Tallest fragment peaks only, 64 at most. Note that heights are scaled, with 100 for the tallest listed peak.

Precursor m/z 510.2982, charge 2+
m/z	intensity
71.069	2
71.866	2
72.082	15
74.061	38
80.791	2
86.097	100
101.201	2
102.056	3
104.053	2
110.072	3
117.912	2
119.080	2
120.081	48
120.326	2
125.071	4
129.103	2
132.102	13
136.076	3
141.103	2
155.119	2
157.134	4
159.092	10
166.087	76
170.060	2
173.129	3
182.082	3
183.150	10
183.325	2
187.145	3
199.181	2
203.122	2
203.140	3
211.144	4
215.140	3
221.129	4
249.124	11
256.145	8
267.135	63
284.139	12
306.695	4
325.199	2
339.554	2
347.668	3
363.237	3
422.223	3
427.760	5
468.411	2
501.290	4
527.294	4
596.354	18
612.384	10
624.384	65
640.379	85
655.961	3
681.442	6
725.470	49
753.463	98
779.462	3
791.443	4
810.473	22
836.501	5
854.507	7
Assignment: TPRATLITF, 0.95
Mods: none; Calculated monoisotopic mass: 1018.5811 Da; Precursor mass error: +0.7 ppm; Share of listed intensity explained: 69%; Bond coverage: 4 of 8
Explained peaks: 86.097 = immonium L/I; 753.463 = b7; 640.379 = b6; 166.087 = y1; 267.135 = y2; 725.470 = a7; 120.081 = immonium F; 74.061 = a1; 249.124 = y2-H2O; 612.384 = a6; 854.507 = b8; 836.501 = b8-H2O; 427.760 = b8²⁺; 501.290 = precursor-H2O²⁺; 527.294 = b5; 215.140 = internal TL; 187.145 = internal TL-CO; 325.199 = internal PRA

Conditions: The sample was obtained from Homo sapiens. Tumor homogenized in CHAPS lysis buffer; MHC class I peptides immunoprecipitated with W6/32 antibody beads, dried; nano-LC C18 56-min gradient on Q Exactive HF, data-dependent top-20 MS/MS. Experimental condition: material: ovarian tumor tissue; clinical group: high-grade serous ovarian carcinoma; extract: MHC class I immunoprecipitated peptides (W6/32). Peptides analyzed as is, no protease digest. Data acquired on Q Exactive HF.